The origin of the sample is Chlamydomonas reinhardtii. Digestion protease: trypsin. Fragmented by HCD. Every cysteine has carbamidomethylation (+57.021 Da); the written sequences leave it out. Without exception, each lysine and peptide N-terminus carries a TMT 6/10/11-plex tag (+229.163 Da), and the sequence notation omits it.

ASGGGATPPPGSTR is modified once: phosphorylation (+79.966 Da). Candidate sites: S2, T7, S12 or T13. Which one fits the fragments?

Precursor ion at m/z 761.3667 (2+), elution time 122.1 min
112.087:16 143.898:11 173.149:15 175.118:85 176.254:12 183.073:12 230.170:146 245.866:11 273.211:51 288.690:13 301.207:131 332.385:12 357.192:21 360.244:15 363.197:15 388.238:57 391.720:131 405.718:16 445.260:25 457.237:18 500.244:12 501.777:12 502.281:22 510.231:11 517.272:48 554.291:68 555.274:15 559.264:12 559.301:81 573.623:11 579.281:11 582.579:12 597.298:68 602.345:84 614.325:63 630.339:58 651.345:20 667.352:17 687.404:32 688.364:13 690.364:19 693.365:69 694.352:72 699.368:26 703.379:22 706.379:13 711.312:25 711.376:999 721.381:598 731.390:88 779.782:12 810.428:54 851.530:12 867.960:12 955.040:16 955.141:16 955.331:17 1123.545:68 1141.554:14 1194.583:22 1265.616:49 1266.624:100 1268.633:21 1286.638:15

On the basis of b2 at 388.238, b5 at 559.301 and b6 at 630.339, the site that fits is T7, not S2. The evidence from y5 at 517.272, y6 at 614.325 and y7 at 711.376 fits T7 and not S12. When tested against y5 at 517.272, y6 at 614.325 and y7 at 711.376, the placement at T7 holds and the placement at T13 does not. The answer is T7, corresponding to ASGGGAT[Phospho]PPPGSTR.

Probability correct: 99%
Annotated peaks: 175.12 is y1 | 363.20 is y3 | 517.27 is y5 | 614.33 is y6 | 711.38 is y7 | 301.21 is b1 | 388.24 is b2 | 445.26 is b3 | 502.28 is b4 | 559.30 is b5 | 630.34 is b6 | 500.24 is y5-17 | 597.30 is y6-17 | 693.37 is y7-18 | 694.35 is y7-17 | 1123.55 is y13-98 | 810.43 is b8-98 | 273.21 is a1 | 360.24 is a2 | 602.35 is a6 | 112.09 is imm. R-17 | 230.17 is tag ion